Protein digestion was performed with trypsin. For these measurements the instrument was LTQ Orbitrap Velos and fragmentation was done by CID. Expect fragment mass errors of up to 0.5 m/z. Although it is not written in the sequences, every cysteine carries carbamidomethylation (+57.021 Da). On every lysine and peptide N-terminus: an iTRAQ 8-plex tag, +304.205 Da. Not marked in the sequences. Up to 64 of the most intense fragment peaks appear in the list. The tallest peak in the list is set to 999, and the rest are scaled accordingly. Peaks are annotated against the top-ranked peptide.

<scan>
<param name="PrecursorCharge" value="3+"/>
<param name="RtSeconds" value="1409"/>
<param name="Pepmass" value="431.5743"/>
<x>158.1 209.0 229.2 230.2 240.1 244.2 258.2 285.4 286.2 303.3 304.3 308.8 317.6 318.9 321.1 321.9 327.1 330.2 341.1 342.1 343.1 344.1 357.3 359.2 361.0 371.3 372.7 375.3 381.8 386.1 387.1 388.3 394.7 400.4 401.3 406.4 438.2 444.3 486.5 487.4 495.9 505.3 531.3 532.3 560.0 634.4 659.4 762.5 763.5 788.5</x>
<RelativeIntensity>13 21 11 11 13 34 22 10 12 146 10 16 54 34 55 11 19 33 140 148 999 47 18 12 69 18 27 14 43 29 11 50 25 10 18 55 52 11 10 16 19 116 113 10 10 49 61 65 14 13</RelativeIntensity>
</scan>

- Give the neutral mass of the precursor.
  1291.701 Da, calculated as (m/z − 1.00728) × 3.

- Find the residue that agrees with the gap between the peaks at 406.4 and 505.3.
  It works out to 98.9, which fits valine (V) (residue mass 99.1).

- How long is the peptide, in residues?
  A total of 8 residues.

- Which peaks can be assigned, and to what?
  303.3 = y2 | 330.2 = y5++ | 381.8 = b4++ | 394.7 = y6++ | 406.4 = b1 | 438.2 = b5++ | 505.3 = b2 | 531.3 = y4 | 532.3 = y4 isotope | 634.4 = b3 | 659.4 = y5 | 762.5 = b4 | 763.5 = b4 isotope

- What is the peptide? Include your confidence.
  TVEQLDQR
Assignment confidence: 0.99